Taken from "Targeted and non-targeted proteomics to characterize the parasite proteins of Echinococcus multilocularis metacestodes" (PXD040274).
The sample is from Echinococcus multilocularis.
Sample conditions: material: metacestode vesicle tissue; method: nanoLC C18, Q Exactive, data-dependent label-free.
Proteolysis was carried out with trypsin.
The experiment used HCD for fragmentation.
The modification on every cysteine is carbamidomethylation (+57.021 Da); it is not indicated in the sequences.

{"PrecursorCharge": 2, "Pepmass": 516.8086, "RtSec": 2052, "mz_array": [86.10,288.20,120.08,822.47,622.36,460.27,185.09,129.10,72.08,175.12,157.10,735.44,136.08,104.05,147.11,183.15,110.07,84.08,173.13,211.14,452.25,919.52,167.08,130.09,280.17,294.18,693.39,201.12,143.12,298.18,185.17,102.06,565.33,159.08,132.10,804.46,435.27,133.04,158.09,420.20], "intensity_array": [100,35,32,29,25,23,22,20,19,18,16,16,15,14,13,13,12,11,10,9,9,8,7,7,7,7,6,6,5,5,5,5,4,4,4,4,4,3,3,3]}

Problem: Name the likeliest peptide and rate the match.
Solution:
  IPSIGLGTFK - 99%

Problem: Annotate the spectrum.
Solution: {"147.11": "y1", "294.18": "y2", "452.25": "y4", "565.33": "y5", "622.36": "y6", "735.44": "y7", "822.47": "y8", "919.52": "y9", "460.27": "y9^2+", "211.14": "b2", "298.18": "b3", "129.10": "y1-H2O", "130.09": "y1-NH3", "804.46": "y8-H2O", "280.17": "b3-H2O", "183.15": "a2", "157.10": "PS-CO internal", "159.08": "GT internal", "167.08": "PS-H2O internal", "173.13": "SI-CO internal", "185.09": "PS internal", "201.12": "SI internal", "84.08": "Imm-K-NH3", "86.10": "Imm-L/I", "120.08": "Imm-F"}

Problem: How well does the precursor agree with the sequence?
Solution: Against the calculated m/z of 516.8080, the error is +1.1 ppm.

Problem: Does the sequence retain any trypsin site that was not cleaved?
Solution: There are none.

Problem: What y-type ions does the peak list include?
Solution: y1, y2, y4, y5, y6, y7, y8 and y9.